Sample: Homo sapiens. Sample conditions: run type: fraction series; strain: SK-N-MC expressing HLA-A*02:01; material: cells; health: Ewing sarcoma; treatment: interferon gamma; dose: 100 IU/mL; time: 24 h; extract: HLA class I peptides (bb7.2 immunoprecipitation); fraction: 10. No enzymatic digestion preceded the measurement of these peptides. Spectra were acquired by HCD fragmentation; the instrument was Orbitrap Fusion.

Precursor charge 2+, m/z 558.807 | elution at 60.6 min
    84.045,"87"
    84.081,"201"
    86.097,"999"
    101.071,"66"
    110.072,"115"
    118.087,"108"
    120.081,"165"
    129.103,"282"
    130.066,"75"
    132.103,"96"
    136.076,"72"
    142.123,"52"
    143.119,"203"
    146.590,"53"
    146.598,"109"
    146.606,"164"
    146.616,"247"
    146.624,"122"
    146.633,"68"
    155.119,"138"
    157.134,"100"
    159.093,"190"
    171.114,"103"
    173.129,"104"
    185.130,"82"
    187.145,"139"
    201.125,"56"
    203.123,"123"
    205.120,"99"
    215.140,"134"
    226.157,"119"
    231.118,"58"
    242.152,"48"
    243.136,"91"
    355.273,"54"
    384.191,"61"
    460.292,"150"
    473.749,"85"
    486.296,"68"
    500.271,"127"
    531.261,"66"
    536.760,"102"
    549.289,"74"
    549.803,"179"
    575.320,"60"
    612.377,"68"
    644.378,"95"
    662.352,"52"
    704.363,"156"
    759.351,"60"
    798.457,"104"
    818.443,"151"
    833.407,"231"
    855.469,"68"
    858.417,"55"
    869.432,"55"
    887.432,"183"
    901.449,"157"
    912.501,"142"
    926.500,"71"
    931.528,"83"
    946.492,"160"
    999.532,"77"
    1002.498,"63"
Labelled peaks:
118.09,y1 +V
205.12,y2 +S
355.27,b3 +KLI
612.38,b5 +QE
798.46,b6 +W
912.50,b7 +N
999.53,b8 +S
500.27,b8++
549.80,p-H2O++
84.05,imm E-H2O
84.08,imm K-NH3
86.10,imm L/I
101.07,imm Q
159.09,imm W
Peptide candidates:
* KLIQEWNSV | confident
Modifications: none; Monoisotopic mass: 1115.5975 Da; Backbone bonds with an ion: 5 of 8; From protein: Bifunctional UDP-N-acetylglucosamine 2-epimerase/N-acetylmannosamine kinase (GNE, Q9Y223); Residues: 490-498; Precursor neutral mass: 1115.599 Da; Order not shown by the fragments: K1-I3, Q4-E5